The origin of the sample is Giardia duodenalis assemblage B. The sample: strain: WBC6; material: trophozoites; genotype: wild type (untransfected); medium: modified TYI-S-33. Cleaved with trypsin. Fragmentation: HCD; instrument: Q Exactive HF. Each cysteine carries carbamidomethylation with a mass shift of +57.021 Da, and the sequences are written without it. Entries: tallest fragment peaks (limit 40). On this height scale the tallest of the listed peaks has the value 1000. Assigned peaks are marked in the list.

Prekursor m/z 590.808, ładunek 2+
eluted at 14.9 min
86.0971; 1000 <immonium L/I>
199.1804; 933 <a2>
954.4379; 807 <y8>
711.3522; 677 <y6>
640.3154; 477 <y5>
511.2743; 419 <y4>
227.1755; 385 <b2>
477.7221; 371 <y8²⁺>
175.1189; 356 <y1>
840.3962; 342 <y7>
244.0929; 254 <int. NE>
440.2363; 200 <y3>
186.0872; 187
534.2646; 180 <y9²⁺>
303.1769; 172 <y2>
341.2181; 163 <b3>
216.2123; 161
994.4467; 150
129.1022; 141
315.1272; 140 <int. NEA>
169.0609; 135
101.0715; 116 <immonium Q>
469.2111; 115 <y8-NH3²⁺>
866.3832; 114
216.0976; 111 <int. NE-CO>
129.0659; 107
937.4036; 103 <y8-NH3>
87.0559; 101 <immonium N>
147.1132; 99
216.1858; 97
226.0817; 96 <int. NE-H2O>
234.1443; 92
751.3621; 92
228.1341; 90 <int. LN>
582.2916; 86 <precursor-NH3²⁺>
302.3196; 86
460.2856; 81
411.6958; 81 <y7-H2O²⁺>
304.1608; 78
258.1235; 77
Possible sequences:
#1 LLNEAEAHQR | very high
Elemental formula: C49H81N17O17; Calculated mass: 1179.5996 Da; Explained intensity: 82%; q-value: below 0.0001; Protein: Chromosome segregation protein SMC/ coiled-coil protein (QR46_4594, A0A132NMY2); Residues: 1228-1237; Stretches of unproven order: none